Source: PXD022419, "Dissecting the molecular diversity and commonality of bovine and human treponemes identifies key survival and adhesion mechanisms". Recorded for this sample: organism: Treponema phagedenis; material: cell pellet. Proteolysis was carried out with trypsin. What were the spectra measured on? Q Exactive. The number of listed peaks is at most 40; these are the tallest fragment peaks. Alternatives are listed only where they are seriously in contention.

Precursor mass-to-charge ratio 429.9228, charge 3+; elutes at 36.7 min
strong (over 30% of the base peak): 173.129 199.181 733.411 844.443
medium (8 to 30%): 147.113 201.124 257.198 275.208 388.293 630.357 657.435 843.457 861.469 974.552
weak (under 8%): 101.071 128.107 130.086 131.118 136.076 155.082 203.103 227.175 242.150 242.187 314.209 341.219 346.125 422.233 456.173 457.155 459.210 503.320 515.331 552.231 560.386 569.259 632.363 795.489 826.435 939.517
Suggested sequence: SIILQTEDLKK (99%)
Chemical formula: C57H102N14O19
Monoisotopic mass: 1286.7446 Da
Mass error: +1.6 ppm
Observed mass: 1286.747 Da
Order taken from the database: S1-I2
Assigned peaks: 101.071 (imm Q), 130.086 (y1-NH3), 147.113 (y1), 173.129 (a2), 199.181 (II-CO internal), 201.124 (b2), 227.175 (II internal), 242.150 (LQ internal), 242.187 (LK internal), 257.198 (y2-H2O), 275.208 (y2), 314.209 (b3), 346.125 (TED internal), 388.293 (y3), 422.233 (y7-H2O++), 459.210 (TEDL internal), 503.320 (y4), 632.363 (y5), 733.411 (y6), 843.457 (y7-H2O), 844.443 (y7-NH3), 861.469 (y7), 974.552 (y8)